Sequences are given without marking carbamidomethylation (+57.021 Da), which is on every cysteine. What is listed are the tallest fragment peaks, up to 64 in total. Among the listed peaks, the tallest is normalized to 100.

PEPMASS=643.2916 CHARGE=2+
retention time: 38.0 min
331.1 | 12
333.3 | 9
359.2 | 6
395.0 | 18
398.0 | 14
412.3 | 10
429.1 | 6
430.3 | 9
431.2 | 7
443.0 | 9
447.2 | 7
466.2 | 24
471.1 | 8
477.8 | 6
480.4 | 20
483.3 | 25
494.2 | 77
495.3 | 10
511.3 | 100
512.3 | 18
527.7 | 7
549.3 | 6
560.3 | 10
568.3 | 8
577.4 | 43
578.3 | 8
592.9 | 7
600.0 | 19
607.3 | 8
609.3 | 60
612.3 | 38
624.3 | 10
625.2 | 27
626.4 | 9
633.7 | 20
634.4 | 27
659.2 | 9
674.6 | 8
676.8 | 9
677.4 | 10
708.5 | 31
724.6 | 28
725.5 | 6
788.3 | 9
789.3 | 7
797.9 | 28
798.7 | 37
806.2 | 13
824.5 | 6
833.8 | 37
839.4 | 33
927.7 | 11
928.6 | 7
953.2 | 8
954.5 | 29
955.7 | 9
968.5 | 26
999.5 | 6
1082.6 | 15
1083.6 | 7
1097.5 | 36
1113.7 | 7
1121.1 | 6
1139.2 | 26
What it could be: {"TSEEMVEFWK": 0.99}
Calculated monoisotopic mass: 1284.5696 Da | Cleavages seen: 8 of 9 | Neutral mass: 1284.569 Da | Order taken from the database: W9-K10
Assigned peaks:
mz,ion
333.3,y2
429.1,b4-H2O
447.2,b4
480.4,y3
549.3,y8 2+
560.3,b5-H2O
592.9,y9 2+
609.3,y4
634.4,precursor-H2O 2+
659.2,b6-H2O
677.4,b6
708.5,y5
788.3,b7-H2O
806.2,b7
839.4,y6
953.2,b8
968.5,y7
1097.5,y8

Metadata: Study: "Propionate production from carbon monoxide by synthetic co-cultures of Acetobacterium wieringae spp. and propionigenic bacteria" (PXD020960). The study's record names Acetobacterium wieringae and Anaerotignum neopropionicum DSM 3847. Cell pellets lysed in SDS buffer with sonication; 60 µg protein run shortly on SDS-PAGE, lane cut into four slices, reduced, alkylated, in-gel trypsin digested, C18 cleanup; nanoLC C18 reversed phase, LTQ-Orbitrap XL positive mode, data-dependent CID MS/MS, label-free quantitation. Sample conditions: strain: Acetobacterium wieringae strain JM + Anaerotignum neopropionicum DSM 3847; material: cell pellet; treatment: carbon monoxide with 20 mM acetate; medium: basal medium with 1 mM formate, 0.1 g/L yeast extract, 20 mM acetate, CO/N2/CO2 (50:30:20) headspace; time: day 15; extract: SDS lysate, in-gel trypsin digest; fraction: gel slice 2. The protease here was trypsin. Fragmentation: CID. Expect fragment mass errors of up to 0.5 m/z.